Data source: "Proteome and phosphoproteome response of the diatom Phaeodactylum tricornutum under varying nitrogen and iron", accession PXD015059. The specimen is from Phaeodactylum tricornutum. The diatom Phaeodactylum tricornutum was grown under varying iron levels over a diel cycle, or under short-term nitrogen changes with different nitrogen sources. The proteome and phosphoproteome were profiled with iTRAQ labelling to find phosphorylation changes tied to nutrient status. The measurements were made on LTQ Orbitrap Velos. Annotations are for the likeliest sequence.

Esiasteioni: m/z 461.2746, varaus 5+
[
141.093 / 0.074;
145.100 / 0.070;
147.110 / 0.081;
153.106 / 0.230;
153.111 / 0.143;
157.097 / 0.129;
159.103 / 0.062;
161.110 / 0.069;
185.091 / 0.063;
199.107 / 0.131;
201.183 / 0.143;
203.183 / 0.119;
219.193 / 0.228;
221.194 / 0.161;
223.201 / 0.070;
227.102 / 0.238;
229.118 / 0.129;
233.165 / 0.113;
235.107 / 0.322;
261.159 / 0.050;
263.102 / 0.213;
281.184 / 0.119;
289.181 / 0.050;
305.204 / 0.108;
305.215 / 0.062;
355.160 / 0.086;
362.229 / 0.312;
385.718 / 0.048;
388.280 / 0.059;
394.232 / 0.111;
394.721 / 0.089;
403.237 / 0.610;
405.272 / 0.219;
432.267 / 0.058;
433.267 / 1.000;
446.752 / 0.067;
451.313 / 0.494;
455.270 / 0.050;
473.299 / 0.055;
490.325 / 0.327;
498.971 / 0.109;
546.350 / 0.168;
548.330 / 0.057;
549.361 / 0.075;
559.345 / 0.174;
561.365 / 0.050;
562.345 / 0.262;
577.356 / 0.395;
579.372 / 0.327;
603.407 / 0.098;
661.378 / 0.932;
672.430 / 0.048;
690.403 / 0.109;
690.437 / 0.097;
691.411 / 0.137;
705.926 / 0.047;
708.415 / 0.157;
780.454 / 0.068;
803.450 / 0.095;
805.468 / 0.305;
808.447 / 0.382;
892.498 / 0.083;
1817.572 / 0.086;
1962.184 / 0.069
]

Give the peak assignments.
m/z 157.097: int(SP-CO)
m/z 185.091: int(SP)
m/z 199.107: int(PE-CO)
m/z 227.102: int(PE)
m/z 229.118: int(ID)
m/z 233.165: int(FL-CO)
m/z 235.107: int(DF-CO)
m/z 261.159: int(FL)
m/z 263.102: int(DF)
m/z 305.215: cleaved tag
m/z 355.160: int(PEQ)
m/z 362.229: b1
m/z 394.232: y4-H2O++
m/z 394.721: y4-NH3++
m/z 403.237: y4++
m/z 405.272: a2
m/z 433.267: b2
m/z 446.752: y5++
m/z 451.313: y1
m/z 490.325: int(GK(+304.21))
m/z 498.971: y8+++
m/z 546.350: b3
m/z 559.345: int(GK(+304.21)S-H2O)
m/z 561.365: y2-H2O
m/z 562.345: y2-NH3
m/z 577.356: int(GK(+304.21)S)
m/z 579.372: y2
m/z 603.407: int(LGK(+304.21))
m/z 661.378: b4
m/z 690.403: y3-H2O
m/z 690.437: int(LGK(+304.21)S)
m/z 691.411: y7++
m/z 705.926: b8++
m/z 708.415: y3
m/z 780.454: a5
m/z 805.468: y4
m/z 808.447: b5
m/z 892.498: y5

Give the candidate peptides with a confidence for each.
- (+304.21)-GAIDFLGK(+304.21)SPEQK(+304.21) (99%)

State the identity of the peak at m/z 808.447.
The peak at m/z 808.447 is the ion b5, which here means the first 5 residues (GAIDF), charge 1+.